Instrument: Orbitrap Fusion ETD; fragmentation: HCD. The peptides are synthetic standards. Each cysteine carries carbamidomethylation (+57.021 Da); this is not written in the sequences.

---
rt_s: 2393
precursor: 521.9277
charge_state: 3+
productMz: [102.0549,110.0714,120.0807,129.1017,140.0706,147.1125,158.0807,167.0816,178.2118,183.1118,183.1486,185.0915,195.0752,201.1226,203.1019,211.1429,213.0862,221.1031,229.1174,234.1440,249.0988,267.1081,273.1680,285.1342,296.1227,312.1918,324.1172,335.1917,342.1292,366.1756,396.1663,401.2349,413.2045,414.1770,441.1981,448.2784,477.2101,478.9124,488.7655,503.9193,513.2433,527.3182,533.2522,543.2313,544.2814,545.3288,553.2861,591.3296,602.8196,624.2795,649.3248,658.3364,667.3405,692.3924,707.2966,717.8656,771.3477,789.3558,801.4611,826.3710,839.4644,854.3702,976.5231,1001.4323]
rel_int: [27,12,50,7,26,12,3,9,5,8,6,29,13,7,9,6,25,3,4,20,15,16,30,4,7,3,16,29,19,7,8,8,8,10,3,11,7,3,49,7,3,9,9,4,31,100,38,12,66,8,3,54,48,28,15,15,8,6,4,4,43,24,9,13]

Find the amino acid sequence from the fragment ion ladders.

Precursor (3+) at m/z 521.9277: neutral mass 1562.761 Da.

Here is the y series, read from the C-terminus and starting from water plus a proton (19.018):
y1 147.1125: +128.0947 = K
y2 234.1440: +87.0315 = S
y3 335.1917: +101.0477 = T
y4 448.2784: +113.0867 = L/I
y5 545.3288: +97.0504 = P
y6 692.3924: +147.0636 = F
y7 839.4644: +147.0720 = F
y8 976.5231: +137.0587 = H
Interval from the last y ion to the full peptide (MH+): 587.25 = an open gap

Sequence with mass gaps: <gap 587.25>HFFPLTSK. I and L are not distinguished.

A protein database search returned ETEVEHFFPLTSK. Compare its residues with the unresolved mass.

587.25 Da is ETEVE, whose residues add up to 587.244.
Calculated mass 1562.762 Da; observed 1562.761 Da.

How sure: 0.99
Fragment annotation:
102.05,a1
110.07,imm. H
120.08,imm. F
129.10,y1-18
147.11,y1
183.15,internal PL-28
201.12,internal EV-28
203.10,a2
211.14,internal PL
213.09,b2-18
229.12,internal EV
234.14,y2
249.10,internal EH-18
267.11,internal EH
273.17,y5^2
285.13,internal HF
312.19,internal PLT
335.19,y3
342.13,b3-18
366.18,internal VEH
396.17,internal EHF-18
414.18,internal EHF
441.20,b4-18
448.28,y4
478.91,y12^3
488.77,y8^2
513.24,internal VEHF
527.32,y5-18
544.28,y9-18^2
545.33,y5
553.29,y9^2
602.82,y10^2
658.34,y11-18^2
667.34,y11^2
692.39,y6
707.30,b6-18
717.87,y12^2
839.46,y7
854.37,b7-18
976.52,y8
1001.43,b8-18